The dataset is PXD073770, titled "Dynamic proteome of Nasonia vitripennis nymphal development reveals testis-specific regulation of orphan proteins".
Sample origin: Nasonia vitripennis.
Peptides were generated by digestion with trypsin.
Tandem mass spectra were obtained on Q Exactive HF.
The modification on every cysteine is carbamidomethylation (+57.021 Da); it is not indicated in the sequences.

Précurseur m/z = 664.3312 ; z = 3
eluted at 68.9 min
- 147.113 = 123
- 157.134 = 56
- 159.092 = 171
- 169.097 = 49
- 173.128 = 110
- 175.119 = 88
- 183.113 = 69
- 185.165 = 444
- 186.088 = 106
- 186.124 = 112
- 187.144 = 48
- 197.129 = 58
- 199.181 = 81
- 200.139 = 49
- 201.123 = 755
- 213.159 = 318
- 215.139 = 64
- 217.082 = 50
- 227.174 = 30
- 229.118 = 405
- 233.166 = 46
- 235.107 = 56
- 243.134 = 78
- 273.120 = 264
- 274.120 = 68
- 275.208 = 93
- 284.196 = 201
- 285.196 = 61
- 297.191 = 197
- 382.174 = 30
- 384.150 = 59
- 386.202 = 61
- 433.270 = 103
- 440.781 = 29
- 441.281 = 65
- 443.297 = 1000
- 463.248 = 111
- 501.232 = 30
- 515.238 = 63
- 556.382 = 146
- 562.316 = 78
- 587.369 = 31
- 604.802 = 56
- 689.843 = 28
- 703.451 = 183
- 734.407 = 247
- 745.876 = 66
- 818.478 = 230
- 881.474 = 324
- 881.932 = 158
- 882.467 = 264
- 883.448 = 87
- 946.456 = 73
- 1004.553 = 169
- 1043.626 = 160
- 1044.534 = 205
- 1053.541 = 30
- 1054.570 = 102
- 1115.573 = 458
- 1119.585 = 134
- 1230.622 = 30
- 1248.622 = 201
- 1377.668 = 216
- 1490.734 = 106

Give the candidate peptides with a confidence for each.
{"VESGQLEEDWDFLPAKK": "99%"}

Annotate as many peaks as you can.
147.11 = y1 +K, 275.21 = y2 +K, 443.30 = y4 +PA, 556.38 = y5 +L, 703.45 = y6 +F, 818.48 = y7 +D, 1004.55 = y8 +W, 1119.59 = y9 +D, 1248.62 = y10 +E, 1377.67 = y11 +E, 745.88 = y12^2+ +L, 881.93 = y15^2+ +SGQ, 946.46 = y16^2+ +E, 229.12 = b2 +VE, 501.23 = b5 +SGQ, 1230.62 = y10-H2O, 201.12 = a2, 169.10 = int. PA, 186.09 = int. GQ, 200.14 = int. AK, 215.14 = int. LE-CO, 217.08 = int. ES, 243.13 = int. LE, 273.12 = int. SGQ, 297.19 = int. PAK, 386.20 = int. SGQL, 159.09 = immonium W